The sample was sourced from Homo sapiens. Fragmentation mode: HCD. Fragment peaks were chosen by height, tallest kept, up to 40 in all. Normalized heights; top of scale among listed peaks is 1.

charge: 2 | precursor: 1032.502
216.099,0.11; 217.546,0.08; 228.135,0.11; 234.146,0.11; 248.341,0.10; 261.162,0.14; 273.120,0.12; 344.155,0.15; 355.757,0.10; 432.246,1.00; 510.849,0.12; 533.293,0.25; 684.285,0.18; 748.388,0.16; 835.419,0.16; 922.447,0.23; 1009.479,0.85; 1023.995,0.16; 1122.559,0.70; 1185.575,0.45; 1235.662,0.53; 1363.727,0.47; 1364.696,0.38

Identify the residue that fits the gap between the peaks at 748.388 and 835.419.
The interval measures 87.031 and matches serine (S), residue mass 87.032.

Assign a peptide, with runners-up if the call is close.
  SQGANGWQIISSSSGATPTSK [0.99]

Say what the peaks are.
216.099 = b2, 234.146 = y2, 273.120 = b3, 344.155 = b4, 432.246 = y4, 533.293 = y5, 684.285 = b7-NH3, 748.388 = y8, 835.419 = y9, 922.447 = y10, 1009.479 = y11, 1023.995 = prec-NH3++, 1122.559 = y12, 1235.662 = y13, 1363.727 = y14

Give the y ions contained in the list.
y2, y4, y5, y8, y9, y10, y11, y12, y13 and y14.

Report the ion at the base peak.
That's y4 at m/z 432.246, in other words the last 4 residues (PTSK), charge 1+.

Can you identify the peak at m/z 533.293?
m/z 533.293, ion y5, the last 5 residues (TPTSK), charge 1+.

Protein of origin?
Transcription factor Sp1 (SP1, P08047), residues 101 to 121.